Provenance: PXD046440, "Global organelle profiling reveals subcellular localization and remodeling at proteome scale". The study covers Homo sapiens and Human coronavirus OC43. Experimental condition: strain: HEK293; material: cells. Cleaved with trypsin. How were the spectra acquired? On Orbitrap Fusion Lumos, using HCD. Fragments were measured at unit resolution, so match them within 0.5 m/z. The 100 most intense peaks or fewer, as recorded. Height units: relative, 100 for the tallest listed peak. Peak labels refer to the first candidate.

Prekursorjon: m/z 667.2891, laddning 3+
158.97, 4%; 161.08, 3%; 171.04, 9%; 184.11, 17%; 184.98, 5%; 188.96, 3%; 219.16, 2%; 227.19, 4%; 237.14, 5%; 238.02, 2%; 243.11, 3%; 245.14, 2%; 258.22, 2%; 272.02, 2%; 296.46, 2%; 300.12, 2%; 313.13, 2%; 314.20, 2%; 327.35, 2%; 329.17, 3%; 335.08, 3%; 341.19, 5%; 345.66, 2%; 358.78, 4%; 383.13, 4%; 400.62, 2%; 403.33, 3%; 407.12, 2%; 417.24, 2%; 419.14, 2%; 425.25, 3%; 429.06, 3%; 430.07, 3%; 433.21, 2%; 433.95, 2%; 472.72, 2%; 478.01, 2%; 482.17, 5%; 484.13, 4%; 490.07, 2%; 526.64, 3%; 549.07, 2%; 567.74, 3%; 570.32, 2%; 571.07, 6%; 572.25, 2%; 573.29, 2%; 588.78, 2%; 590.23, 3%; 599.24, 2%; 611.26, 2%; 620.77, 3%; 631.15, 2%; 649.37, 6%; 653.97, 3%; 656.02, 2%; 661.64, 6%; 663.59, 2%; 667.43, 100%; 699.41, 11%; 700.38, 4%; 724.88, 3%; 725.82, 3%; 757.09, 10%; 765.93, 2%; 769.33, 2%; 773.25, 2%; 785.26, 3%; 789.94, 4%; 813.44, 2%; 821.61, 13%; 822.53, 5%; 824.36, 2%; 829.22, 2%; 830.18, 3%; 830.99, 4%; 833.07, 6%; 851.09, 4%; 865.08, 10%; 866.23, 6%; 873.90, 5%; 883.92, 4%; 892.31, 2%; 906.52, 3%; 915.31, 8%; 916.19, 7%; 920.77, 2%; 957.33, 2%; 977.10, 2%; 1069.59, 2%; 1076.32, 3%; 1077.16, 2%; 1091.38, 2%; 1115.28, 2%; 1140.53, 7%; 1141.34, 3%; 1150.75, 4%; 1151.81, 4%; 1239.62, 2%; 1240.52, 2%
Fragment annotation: y(12)^2 757.09 | b(2) 258.22 | b(9)^2 571.07 | precursor-H2O^3 661.64
Proposed peptides:
1) C(cam)PDDFYVEDGIPC(cam)KER - uncertain